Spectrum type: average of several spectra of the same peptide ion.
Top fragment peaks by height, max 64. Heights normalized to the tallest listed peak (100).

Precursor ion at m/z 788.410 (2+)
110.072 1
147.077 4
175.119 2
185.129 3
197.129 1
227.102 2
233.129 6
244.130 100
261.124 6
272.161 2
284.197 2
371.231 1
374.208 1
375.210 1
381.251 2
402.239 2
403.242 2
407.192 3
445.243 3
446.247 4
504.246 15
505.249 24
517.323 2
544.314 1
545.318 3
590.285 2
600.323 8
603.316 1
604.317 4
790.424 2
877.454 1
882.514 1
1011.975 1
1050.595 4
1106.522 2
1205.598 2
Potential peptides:
#1 TGIVVNDSPGFVTNR - good, 90%
Calculated mass: 1574.8053 Da
Backbone bonds with an ion: 6 of 14
Order not fixed by the main ion series: T1-I3, N6-D7, P9-N14
Matched peaks:
175.119	y(1)
790.424	y(7)
877.454	y(8)
1106.522	y(10)
1205.598	y(11)
272.161	b(3)
371.231	b(4)

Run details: The sample was taken from Escherichia coli. For these spectra the fragmentation method was HCD.